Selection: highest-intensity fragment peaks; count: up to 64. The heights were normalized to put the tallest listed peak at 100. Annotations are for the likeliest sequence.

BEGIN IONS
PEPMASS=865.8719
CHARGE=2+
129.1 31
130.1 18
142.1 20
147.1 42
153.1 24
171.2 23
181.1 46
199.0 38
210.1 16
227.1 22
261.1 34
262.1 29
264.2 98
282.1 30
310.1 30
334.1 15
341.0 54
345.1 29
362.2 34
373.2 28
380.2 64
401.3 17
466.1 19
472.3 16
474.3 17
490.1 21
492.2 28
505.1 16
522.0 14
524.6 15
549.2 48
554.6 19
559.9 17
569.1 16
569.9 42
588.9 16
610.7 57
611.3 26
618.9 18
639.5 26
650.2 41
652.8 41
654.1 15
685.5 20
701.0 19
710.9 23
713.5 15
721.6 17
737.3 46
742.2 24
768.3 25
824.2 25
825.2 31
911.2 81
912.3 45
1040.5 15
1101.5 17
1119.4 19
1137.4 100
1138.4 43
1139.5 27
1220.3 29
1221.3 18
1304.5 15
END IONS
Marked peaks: 129.1 (y1-H2O), 147.1 (y1), 262.1 (y2), 492.2 (y4), 549.2 (y5), 569.1 (y11^2), 610.7 (y12-H3PO4^2), 650.2 (y6), 737.3 (y7), 824.2 (y8), 911.2 (y9), 912.3 (y9 isotope), 1040.5 (y10), 1119.4 (y11-H2O), 1137.4 (y11), 1138.4 (y11 isotope)
Rank 1: LTPTT(ph)PESSSTGTEDK, medium, 70% or LT(ph)PTTPESSSTGTEDK, very low, 20%
The site of the modification is ambiguous.
Protein: Sequestosome-1 (Sqstm1, Q64337)
Position in protein: 268-283

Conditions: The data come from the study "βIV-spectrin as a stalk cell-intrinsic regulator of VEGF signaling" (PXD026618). The biological material was derived from Mus musculus. The sample: material: endothelial cells; extract: phosphopeptide enrichment, Fe-NTA. The instrument was Orbitrap Fusion Lumos. Expect fragment mass errors of up to 0.5 m/z.